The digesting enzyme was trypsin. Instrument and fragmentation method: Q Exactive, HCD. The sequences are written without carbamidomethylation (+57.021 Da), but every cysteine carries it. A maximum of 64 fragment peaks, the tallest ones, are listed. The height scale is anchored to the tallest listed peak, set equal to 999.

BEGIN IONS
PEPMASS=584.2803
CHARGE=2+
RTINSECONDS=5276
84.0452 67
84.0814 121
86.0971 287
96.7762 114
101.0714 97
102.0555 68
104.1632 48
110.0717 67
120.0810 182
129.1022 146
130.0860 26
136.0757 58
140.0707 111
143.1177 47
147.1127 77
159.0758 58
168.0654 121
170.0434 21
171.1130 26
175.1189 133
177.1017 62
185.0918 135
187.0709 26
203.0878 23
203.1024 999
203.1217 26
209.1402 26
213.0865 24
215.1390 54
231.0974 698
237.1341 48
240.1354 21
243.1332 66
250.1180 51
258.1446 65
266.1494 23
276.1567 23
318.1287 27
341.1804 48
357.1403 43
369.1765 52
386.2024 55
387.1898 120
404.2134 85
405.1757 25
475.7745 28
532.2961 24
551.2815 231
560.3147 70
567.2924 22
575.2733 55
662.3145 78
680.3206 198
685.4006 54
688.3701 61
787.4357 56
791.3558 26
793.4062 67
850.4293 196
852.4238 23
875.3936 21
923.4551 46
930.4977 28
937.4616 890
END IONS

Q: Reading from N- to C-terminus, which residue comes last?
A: K = lysine.

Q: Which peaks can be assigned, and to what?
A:
* 203.10 = a2
* 937.46 = y8
* 231.10 = b2
* 86.10 = immonium L/I
* 551.28 = y4
* 680.32 = y5
* 850.43 = y7
* 120.08 = immonium F
* 129.10 = y1-H2O
* 84.08 = immonium K-NH3
* 387.19 = y3-NH3
* 101.07 = immonium Q
* 404.21 = y3
* 662.31 = y5-H2O
* 147.11 = y1
* 102.06 = immonium E
* 84.05 = immonium E-H2O
* 793.41 = y6
* 243.13 = int(LE)
* 258.14 = y2-H2O
* 386.20 = y3-H2O
* 575.27 = precursor-H2O^2
* 215.14 = int(LE-CO)
* 143.12 = int(GL-CO)
* 357.14 = b4-H2O
* 318.13 = b3
* 130.09 = y1-NH3
* 171.11 = int(GL)
* 405.18 = int(EFQ)
* 213.09 = b2-H2O
* 276.16 = y2

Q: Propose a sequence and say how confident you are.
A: TESGLEFQEK (prob. 99%)

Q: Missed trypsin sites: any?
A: There are none.

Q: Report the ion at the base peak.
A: Peak m/z 203.1024 -> a2: the first 2 residues (TE), charge 1+, minus CO.